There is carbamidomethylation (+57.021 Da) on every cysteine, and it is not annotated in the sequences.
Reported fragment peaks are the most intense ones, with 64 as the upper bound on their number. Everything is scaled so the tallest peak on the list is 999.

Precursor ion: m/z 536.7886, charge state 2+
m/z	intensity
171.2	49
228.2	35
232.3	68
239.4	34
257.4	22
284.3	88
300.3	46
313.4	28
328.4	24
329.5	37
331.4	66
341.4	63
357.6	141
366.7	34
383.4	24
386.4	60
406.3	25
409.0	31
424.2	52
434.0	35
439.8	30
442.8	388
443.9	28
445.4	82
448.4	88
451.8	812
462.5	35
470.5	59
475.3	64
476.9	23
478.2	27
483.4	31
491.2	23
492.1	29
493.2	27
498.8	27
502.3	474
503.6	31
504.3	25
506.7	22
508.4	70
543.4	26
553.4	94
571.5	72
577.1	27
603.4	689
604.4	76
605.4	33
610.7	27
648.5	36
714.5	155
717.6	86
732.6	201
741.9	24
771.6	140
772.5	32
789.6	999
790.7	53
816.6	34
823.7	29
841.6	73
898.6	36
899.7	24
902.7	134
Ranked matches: {"GLIGETGNVGR": 0.99}
Mods: none; Chemical formula: C44H77N15O16; Precursor mass error: -4.3 ppm; Explained intensity: 70%; Cleavages seen: 9 of 10; Order not shown by the fragments: G1-L2
Fragment assignments:
171.2	49	?
228.2	35	?
232.3	68	y2
239.4	34	?
257.4	22	?
284.3	88	b3
300.3	46	?
313.4	28	?
328.4	24	?
329.5	37	?
331.4	66	y3
341.4	63	b4
357.6	141	?
366.7	34	?
383.4	24	?
386.4	60	?
406.3	25	?
409.0	31	?
424.2	52	?
434.0	35	?
439.8	30	?
442.8	388	?
443.9	28	?
445.4	82	y4
448.4	88	?
451.8	812	y9++
462.5	35	?
470.5	59	b5
475.3	64	?
476.9	23	?
478.2	27	?
483.4	31	?
491.2	23	?
492.1	29	?
493.2	27	?
498.8	27	?
502.3	474	y5
503.6	31	?
504.3	25	?
506.7	22	?
508.4	70	?
543.4	26	a6
553.4	94	b6-H2O
571.5	72	b6
577.1	27	?
603.4	689	y6
604.4	76	y6 13C
605.4	33	?
610.7	27	?
648.5	36	?
714.5	155	y7-H2O
717.6	86	?
732.6	201	y7
741.9	24	?
771.6	140	y8-H2O
772.5	32	?
789.6	999	y8
790.7	53	y8 13C
816.6	34	?
823.7	29	b9-H2O
841.6	73	b9
898.6	36	b10
899.7	24	b10 13C
902.7	134	y9

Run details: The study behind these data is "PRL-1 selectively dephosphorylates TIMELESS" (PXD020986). Derived from Drosophila melanogaster. Conditions of this sample: strain: S2; material: cells, immunoprecipitated gel band. Digestion protease: trypsin. Instrument and fragmentation method: LTQ Orbitrap Elite, CID. The fragment scans are low resolution (about ±0.5 m/z).